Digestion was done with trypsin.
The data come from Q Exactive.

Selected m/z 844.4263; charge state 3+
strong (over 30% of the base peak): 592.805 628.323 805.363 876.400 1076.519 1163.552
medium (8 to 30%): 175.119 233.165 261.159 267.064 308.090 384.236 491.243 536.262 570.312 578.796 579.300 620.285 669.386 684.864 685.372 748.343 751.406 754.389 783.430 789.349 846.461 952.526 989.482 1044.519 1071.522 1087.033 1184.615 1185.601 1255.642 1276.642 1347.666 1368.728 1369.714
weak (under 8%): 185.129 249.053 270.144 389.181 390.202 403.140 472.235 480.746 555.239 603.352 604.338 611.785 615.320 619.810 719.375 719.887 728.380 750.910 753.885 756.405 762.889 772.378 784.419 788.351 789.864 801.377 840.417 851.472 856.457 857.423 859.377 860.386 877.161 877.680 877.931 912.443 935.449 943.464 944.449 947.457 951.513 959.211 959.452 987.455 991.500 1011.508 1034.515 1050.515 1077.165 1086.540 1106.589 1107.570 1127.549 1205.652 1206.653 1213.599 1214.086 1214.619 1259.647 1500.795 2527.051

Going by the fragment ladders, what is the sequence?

Precursor (3+) at m/z 844.4263: neutral mass 2530.257 Da.

y series, read from the C-terminus, beginning at water plus a proton (19.018):
y1 175.119: +156.101 = R
y ion 491.243: +316.124 = possibly C(+57.02) + R
y ion 620.285: +129.042 = E
y ion 748.343: +128.058 = Q
y ion 805.363: +57.020 = G
y ion 876.400: +71.037 = A
y ion 989.482: +113.082 = L/I
y ion 1076.519: +87.037 = S
y ion 1163.552: +87.033 = S
y ion 1276.642: +113.090 = L/I
y ion 1347.666: +71.024 = A
Remainder from the last y ion to MH+: 1183.60 = a gap, left open

b ladder as read from the N-terminus, with a proton (1.007) as the base:
b ion 384.236: +383.229 = a gap, left open
b ion 570.312: +186.076 = W
b ion 669.386: +99.074 = V
b ion 783.430: +114.044 = N
b ion 943.464: +160.034 = C(+57.02)
b ion 1071.522: +128.058 = Q
b ion 1184.615: +113.093 = L/I
b ion 1255.642: +71.027 = A
b ion 1368.728: +113.086 = L/I

Putting the steps together: [gap 383.229]WVNC(cam)QLALSSLAGQE[gap 316.124]R. This is not a full sequence. L stands for leucine or isoleucine, which have the same mass.

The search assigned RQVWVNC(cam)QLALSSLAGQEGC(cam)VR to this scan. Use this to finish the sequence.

RQV weighs 383.228, for the gap of 383.229.
GC(cam)V weighs 316.121, for the gap of 316.124.
Total: 2530.253 Da calculated, 2530.257 Da from the precursor.

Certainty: secure, 99%
Fragment ions: 805.363 y7 | 876.400 y8 | 1163.552 y11 | 628.323 b10++ | 592.805 b9++ | 1076.519 y10 | 1255.642 b10 | 491.243 y4 | 620.285 y5 | 989.482 y9 | 1071.522 b8 | 669.386 b5 | 783.430 b6 | 1276.642 y12 | 1347.666 y13 | 684.864 b11++ | 748.343 y6 | 1184.615 b9 | 536.262 b8++ | 570.312 b4 | 1368.728 b11 | 384.236 b3 | 175.119 y1 | 943.464 b7 | 472.235 b7++ | 728.380 b12++ | 719.375 b12-H2O++ | 403.140 NC(cam)Q internal | 619.810 b10-NH3++ | 185.129 LA internal | 762.889 b13-H2O++ | 859.377 y8-NH3